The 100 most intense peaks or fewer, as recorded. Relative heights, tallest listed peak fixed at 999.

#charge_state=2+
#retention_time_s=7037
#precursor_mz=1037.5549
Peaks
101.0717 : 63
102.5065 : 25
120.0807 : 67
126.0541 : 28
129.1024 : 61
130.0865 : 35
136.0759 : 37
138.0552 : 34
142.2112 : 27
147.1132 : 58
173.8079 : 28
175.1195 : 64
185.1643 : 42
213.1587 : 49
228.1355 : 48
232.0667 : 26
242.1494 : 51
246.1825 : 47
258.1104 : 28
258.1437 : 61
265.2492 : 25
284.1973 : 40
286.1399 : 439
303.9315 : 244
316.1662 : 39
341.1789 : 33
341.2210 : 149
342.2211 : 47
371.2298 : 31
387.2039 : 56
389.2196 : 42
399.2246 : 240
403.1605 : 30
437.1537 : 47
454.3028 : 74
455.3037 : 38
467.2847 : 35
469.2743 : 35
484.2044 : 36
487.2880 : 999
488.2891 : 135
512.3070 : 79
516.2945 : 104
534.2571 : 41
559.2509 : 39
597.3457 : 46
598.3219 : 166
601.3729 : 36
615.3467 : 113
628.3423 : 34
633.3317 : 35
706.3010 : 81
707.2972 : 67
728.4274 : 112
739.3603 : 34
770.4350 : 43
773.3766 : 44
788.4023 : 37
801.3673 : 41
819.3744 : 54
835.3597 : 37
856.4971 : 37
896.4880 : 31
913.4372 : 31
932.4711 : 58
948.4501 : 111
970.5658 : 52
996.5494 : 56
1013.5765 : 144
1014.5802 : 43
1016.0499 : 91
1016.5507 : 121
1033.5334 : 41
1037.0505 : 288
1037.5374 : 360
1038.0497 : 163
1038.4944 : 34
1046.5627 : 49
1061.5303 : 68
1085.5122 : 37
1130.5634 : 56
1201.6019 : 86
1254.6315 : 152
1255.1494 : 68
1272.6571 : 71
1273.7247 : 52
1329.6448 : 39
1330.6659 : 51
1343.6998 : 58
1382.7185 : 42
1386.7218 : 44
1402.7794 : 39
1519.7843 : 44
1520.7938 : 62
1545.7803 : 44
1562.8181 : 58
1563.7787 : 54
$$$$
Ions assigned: 147.1132 (y1 +K), 246.1825 (y2 +V), 487.2880 (y5 +PGS), 615.3467 (y6 +Q), 728.4274 (y7 +L), 1013.5765 (y9 +NK[Carbamyl]), 1273.7247 (y11 +FI), 1402.7794 (y12 +E), 1562.8181 (y13 +C[Carbamidomethyl]), 286.1399 (b3 +DGI), 399.2246 (b4 +I), 512.3070 (b5 +L), 948.4501 (b8 +C[Carbamidomethyl]EF), 1061.5303 (b9 +I), 129.1024 (y1-H2O), 130.0865 (y1-NH3), 469.2743 (y5-H2O), 598.3219 (y6-NH3), 996.5494 (y9-NH3), 1545.7803 (y13-NH3), 1329.6448 (b11-NH3), 258.1437 (a3), 371.2298 (a4), 1033.5334 (a9), 228.1355 (int IN), 242.1494 (int LQ), 284.1973 (int GII), 387.2039 (int ILC[Carbamidomethyl]), 101.0717 (imm(Q)), 120.0807 (imm(F)), 488.2891 (y5 isotope), 1014.5802 (y9 isotope)
Possible sequences:
1) DGIILC[Carbamidomethyl]EFINK[Carbamyl]LQPGSVK [90%]
Modified residues: carbamidomethylation on C6 and carbamylation on K11 | Molecular formula: C92H152N24O28S | Monoisotopic mass: 2073.0929 Da | Precursor mass error: +1.1 ppm | Share of listed intensity explained: 47% | Bonds covered: 12 of 17 | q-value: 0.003 | Measured neutral mass: 2073.095 Da

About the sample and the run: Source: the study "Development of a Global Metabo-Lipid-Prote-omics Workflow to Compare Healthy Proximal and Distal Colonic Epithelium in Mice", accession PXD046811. In terms of species, the sample is from Mus musculus. Sample conditions: genotype: wild type; health: healthy. The enzyme used for digestion was trypsin. Instrument = Q Exactive HF-X; fragmentation = HCD.